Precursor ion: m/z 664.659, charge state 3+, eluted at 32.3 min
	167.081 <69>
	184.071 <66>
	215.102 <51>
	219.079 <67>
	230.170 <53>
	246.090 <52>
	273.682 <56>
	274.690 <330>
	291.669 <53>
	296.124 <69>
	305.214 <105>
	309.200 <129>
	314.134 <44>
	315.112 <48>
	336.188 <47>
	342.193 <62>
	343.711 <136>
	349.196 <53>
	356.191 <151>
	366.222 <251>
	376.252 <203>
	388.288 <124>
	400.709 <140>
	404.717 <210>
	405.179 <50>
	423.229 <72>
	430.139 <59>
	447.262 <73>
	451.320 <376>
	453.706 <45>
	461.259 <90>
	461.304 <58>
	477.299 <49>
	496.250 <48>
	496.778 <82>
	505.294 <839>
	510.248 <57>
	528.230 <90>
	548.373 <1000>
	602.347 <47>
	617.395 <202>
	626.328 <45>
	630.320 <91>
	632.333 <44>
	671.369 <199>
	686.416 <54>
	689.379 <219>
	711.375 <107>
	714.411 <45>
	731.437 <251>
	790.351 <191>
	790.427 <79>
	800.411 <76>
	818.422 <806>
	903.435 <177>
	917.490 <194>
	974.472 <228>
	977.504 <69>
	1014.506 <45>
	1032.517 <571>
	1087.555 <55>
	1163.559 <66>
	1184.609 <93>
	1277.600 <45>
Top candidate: (+304.21)-AEPSEVDMNS(+79.97)PK(+304.21)
Confidence: 99%
Mods: a TMTpro tag on the N-terminus, phosphorylation on S10 and a TMTpro tag on K12; Molecular formula: C69[13C]14H137N16[15N]4O31PS; Share of listed intensity explained: 68%; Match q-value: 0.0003; From protein: Nucleolar RNA helicase 2 (DDX21, Q9NR30); Order not fixed by the main ion series: none
Ions assigned: 215.102 int VD; 246.090 int MN; 274.690 y2(2+); 296.124 int EPS-18; 305.214 intact tag; 309.200 y3-98(2+); 314.134 int EPS; 366.222 y4-98(2+); 376.252 b1; 451.320 y1; 477.299 a2; 505.294 b2; 528.230 int PSEVD; 548.373 y2; 602.347 b3; 617.395 y3-98; 671.369 b4-18; 689.379 b4; 731.437 y4-98; 790.427 a5; 800.411 b5-18; 818.422 b5; 917.490 b6; 977.504 y6-98; 1014.506 b7-18; 1032.517 b7; 1163.559 b8; 1277.600 b9

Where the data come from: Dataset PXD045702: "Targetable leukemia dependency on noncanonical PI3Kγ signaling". The material is from Homo sapiens. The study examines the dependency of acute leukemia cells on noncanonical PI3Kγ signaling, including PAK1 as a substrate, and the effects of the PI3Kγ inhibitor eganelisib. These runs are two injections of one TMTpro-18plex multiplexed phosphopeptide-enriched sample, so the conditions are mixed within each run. The sample: extract: phosphopeptide enrichment (Fe-NTA). The proteins had been digested by trypsin. Spectra were recorded on Orbitrap Fusion Lumos using HCD fragmentation.